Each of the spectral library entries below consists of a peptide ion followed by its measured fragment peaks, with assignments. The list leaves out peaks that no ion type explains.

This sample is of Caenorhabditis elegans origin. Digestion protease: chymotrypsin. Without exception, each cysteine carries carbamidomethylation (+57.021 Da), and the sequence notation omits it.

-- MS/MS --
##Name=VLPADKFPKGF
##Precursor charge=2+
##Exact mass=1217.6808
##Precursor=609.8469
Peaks
(120.081,66) imm F
(166.087,90) y1
(185.165,447) a2
(205.097,40) y2-H2O
(213.160,111) b2
(223.108,49) y2
(284.124,135) PAD internal
(333.194,27) y3-H2O
(351.203,65) y3
(373.224,44) KFP internal
(391.199,26) DKF internal
(412.220,152) PADK internal
(448.256,434) y4
(462.234,54) ADKF internal
(559.288,338) PADKF internal
(595.325,175) y5
(656.343,34) PADKFP internal
(723.419,106) y6
(838.445,194) y7
(909.482,293) y8
(1006.536,999) y9
Probability correct: 99%